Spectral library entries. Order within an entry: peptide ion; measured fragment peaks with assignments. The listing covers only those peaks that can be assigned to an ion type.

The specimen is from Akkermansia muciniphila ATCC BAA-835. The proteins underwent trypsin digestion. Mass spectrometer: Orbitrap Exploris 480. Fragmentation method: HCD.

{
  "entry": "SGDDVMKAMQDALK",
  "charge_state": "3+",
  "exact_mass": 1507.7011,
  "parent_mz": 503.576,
  "mz": [1035.532, 904.501, 776.398, 711.338, 705.361, 682.828, 625.315, 574.321, 567.811, 518.272, 452.750, 331.236, 288.083, 260.087, 147.113, 145.061, 130.086, 129.102, 117.066, 104.053],
  "intensity": [17, 30, 46, 27, 14, 19, 13, 11, 9, 21, 9, 9, 12, 11, 98, 32, 92, 100, 22, 13],
  "assignment": ["y9", "y8", "y7", "y13^2", "y6", "y12^2", "y11^2", "y5", "y10^2", "y9^2", "y8^2", "y3", "int GDD", "b3", "y1", "b2", "y1-NH3", "y1-H2O", "a2", "immonium M"]
}
Chance of being right: 0.99

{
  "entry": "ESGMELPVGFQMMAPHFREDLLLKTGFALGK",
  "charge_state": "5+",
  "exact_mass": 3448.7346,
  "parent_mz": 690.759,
  "mz": [1138.109, 1072.595, 1007.070, 971.550, 934.579, 902.812, 900.412, 869.794, 821.490, 801.764, 759.075, 744.326, 715.396, 693.394, 671.712, 648.036, 647.269, 629.255, 592.347, 534.186, 529.281, 516.176, 405.145, 387.134, 333.155, 318.112, 276.135, 254.150, 205.097, 204.134, 199.071, 197.129, 177.102, 169.133, 129.102, 120.081, 104.053, 102.055, 101.071],
  "intensity": [21, 28, 27, 63, 12, 16, 22, 64, 26, 32, 62, 13, 57, 43, 27, 33, 46, 21, 16, 16, 15, 39, 11, 29, 19, 17, 13, 15, 14, 21, 11, 23, 27, 48, 49, 100, 21, 15, 26],
  "assignment": ["y20^2", "y19^2", "y18^2", "y17^2", "y9", "y24^3", "b9", "y23^3", "y8", "y21^3", "y20^3", "b7", "y19^3", "y7", "y18^3", "y17^3", "b6", "b6-H2O", "y6", "b5", "int PVGFQ", "b5-H2O", "b4", "b4-H2O", "int GFQ", "int GME", "int FQ", "int PVG", "int GF", "y2", "b2-H2O", "int PV", "int GF-CO", "int PV-CO", "y1-H2O", "immonium F", "immonium M", "a1", "immonium Q"]
}
Chance of being right: 0.90